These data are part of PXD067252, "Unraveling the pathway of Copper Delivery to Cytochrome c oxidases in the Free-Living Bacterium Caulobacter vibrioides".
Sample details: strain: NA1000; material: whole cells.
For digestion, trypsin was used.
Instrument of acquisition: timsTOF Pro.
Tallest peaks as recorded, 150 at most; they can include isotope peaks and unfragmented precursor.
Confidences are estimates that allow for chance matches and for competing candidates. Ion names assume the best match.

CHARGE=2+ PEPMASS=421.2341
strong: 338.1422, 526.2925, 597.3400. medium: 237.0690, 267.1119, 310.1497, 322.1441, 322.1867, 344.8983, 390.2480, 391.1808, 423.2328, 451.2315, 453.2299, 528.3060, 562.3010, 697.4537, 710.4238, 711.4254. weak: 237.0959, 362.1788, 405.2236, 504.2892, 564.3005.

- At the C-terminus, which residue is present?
  Lysine, i.e. K.

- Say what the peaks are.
  526.2925 (y4); 597.3400 (y5 +A); 710.4238 (y6 +L); 453.2299 (b4); 322.1867 (internal LAH); 451.2315 (internal LAHE)

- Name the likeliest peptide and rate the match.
  1) MLAHEIK (near certain, 99%)

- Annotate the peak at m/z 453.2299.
  Peak at m/z 453.2299, assigned b4: the first 4 residues (MLAH), charge 1+.

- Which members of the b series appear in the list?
  b4.

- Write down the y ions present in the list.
  y4, y5 and y6.

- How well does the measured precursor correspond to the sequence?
  m/z (calc) = 421.2337; error = +1.1 ppm.